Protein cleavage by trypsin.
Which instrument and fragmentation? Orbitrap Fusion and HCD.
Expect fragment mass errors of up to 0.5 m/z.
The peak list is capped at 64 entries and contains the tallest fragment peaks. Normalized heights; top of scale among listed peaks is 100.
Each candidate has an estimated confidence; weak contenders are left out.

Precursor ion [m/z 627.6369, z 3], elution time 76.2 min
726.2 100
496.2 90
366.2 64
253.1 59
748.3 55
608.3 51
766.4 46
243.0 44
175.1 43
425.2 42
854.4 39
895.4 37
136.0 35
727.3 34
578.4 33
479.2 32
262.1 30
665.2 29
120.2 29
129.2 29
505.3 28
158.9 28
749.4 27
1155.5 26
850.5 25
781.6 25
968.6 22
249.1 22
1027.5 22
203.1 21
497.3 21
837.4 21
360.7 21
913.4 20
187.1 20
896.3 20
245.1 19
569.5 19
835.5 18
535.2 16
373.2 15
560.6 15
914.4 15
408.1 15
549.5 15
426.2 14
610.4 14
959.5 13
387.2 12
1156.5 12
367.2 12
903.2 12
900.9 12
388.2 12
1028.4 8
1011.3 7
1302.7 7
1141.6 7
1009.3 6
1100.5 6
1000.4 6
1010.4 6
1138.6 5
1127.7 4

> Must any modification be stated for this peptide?
No, none to report.

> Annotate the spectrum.
175.1 -> y1 +R, 262.1 -> y2 +S, 425.2 -> y3 +Y, 496.2 -> y4 +A, 726.2 -> y6 +VM, 854.4 -> y7 +Q, 968.6 -> y8 +N, 253.1 -> b2 +DH, 366.2 -> b3 +L, 479.2 -> b4 +L, 608.3 -> b5 +E, 665.2 -> b6 +G, 766.4 -> b7 +T, 913.4 -> b8 +F, 1027.5 -> b9 +N, 1155.5 -> b10 +Q, 578.4 -> b10++, 245.1 -> y2-NH3, 837.4 -> y7-NH3, 549.5 -> y9-H2O++, 748.3 -> b7-H2O, 895.4 -> b8-H2O, 505.3 -> b9-H2O++, 1138.6 -> b10-NH3, 120.2 -> F immonium, 136.0 -> Y immonium, 367.2 -> b3 isotope, 426.2 -> y3 isotope, 497.3 -> y4 isotope, 727.3 -> y6 isotope, 749.4 -> b7-H2O isotope, 896.3 -> b8-H2O isotope, 914.4 -> b8 isotope, 1028.4 -> b9 isotope, 1156.5 -> b10 isotope

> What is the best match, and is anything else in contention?
DHLLEGTFNQVMAYSR - 0.99